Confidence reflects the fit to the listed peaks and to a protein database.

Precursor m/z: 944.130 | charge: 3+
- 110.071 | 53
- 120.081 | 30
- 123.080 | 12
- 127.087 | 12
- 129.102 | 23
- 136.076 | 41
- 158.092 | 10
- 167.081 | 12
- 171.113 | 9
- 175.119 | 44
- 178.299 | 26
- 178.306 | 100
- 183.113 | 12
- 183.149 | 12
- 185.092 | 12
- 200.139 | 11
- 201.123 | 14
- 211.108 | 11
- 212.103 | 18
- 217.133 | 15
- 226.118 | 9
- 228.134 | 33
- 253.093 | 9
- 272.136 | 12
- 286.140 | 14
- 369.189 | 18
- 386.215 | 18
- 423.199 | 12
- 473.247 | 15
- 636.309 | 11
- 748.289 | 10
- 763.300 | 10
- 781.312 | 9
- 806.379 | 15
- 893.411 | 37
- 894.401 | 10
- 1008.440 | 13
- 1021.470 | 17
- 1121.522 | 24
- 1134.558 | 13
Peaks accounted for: 175.119 y1; 386.215 y3; 473.247 y4; 636.309 y5; 228.134 b2; 893.411 b8; 1121.522 b10; 158.092 y1-NH3; 272.136 y2-NH3; 369.189 y3-NH3; 806.379 y7-CH4SO; 1021.470 y9-CH4SO; 1134.558 y10-CH4SO; 211.108 b2-NH3; 200.139 a2; 167.081 int. SP-H2O; 171.113 int. GI; 185.092 int. SP; 212.103 int. PN; 253.093 int. DH; 286.140 int. GID; 423.199 int. DHGI; 110.071 H immonium; 136.076 Y immonium
Matches:
  INIENDHGIDILGDIIQSSM[+15.9949]YSPNR [strong]
Explained intensity: 60%
Precursor neutral mass: 2829.368 Da
Stretches of unproven order: I1-N2, I3-G8, I9-D10, I11-M20, P23-N24

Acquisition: Species: Scylla paramamosain. The proteins had been digested by trypsin. Instrument: Orbitrap Fusion Lumos (fragmentation by HCD).